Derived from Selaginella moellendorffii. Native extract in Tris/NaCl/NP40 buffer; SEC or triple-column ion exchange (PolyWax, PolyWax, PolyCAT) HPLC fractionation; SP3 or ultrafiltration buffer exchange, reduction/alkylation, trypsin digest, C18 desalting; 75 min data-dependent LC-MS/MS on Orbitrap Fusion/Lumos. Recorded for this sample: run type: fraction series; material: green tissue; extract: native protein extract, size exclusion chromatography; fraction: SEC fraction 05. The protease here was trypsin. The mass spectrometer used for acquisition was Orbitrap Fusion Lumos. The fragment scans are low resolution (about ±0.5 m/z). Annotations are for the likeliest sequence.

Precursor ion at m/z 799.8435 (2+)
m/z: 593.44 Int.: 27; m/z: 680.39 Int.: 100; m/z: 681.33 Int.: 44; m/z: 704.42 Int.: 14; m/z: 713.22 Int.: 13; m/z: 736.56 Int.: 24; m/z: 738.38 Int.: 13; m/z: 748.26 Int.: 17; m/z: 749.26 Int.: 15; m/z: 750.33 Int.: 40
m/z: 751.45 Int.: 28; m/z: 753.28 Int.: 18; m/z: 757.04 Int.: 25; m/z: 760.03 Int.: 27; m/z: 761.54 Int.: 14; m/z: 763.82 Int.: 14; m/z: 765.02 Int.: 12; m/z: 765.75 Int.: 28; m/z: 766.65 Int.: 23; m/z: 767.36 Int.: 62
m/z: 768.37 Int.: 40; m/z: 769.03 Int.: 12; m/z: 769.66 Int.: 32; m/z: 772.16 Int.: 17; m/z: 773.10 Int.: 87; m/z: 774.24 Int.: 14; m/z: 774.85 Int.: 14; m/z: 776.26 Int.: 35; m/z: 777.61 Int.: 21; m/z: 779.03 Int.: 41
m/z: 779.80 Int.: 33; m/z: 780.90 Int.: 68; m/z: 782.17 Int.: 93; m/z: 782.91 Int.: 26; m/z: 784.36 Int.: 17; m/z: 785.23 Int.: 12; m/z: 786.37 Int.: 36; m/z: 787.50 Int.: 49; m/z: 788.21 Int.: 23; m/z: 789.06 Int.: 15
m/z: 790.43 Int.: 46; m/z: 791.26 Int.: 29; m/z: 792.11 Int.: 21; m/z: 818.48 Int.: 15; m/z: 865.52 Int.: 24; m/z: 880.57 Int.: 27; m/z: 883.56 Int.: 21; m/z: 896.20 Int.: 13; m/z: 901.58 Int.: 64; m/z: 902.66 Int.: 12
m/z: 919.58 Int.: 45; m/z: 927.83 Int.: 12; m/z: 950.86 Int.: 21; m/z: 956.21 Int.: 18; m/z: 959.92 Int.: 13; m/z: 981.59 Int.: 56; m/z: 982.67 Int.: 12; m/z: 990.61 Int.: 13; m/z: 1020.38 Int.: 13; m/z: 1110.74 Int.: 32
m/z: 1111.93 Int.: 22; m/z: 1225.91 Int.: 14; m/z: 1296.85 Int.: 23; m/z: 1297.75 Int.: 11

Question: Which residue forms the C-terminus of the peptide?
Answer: Arginine, R.

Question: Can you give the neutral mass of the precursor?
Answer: Result 1597.672 Da; calc: (m/z − 1.00728) × 2.

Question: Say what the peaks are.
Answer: 593.44 is y5; 680.39 is y6 +S; 880.57 is y8 +TV; 981.59 is y9 +T; 1110.74 is y10 +E; 1296.85 is y12 +AD; 919.58 is b10; 761.54 is y7-18; 901.58 is b10-18; 681.33 is y6 isotope; 902.66 is b10-18 isotope; 982.67 is y9 isotope; 1111.93 is y10 isotope; 1297.75 is y12 isotope

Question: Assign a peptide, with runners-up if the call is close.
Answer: SSGAADETTVSSSDER
Chance of being right: 0.99

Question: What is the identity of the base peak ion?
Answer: The ion y6 gives the peak at m/z 680.39; it corresponds to the last 6 residues (SSSDER), charge 1+.

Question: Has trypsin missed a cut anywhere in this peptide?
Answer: None.

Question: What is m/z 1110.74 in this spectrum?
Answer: At m/z 1110.74: y10, corresponding to the last 10 residues (ETTVSSSDER), charge 1+.

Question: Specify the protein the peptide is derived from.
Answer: Golgin-84 (SELMODRAFT_415510, D8RWC4), residues 78 to 93 (other genes whose proteins hold it: 1).